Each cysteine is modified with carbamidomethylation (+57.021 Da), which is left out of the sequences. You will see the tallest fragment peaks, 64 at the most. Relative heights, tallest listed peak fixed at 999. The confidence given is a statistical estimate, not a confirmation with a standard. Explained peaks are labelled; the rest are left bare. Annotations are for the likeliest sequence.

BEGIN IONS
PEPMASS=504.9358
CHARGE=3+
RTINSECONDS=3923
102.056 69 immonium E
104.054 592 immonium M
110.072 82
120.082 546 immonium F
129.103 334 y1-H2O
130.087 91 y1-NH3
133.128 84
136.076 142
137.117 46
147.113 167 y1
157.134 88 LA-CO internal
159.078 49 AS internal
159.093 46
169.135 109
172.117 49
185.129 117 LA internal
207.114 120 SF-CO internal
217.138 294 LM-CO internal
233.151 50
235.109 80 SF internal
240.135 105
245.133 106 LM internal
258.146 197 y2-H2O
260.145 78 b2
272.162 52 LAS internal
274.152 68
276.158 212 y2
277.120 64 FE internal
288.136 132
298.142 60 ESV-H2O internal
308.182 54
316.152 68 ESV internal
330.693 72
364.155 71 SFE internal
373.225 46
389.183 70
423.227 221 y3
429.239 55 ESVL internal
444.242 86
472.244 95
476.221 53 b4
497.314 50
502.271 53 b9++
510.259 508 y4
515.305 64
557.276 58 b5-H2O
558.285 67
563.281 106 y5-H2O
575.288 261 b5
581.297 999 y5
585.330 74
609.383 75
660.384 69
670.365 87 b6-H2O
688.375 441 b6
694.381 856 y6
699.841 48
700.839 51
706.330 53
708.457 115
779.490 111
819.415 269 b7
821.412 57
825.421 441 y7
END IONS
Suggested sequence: MKESVLMLASFEK
Posterior probability: 0.99
Modified residues: none
Precursor error: +8.4 ppm
Matched intensity: 78%
Protein's organism: Homo sapiens
Measured neutral mass: 1511.786 Da

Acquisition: The sample was taken from Homo sapiens. The digest was prepared with trypsin. Method used for fragmentation: HCD.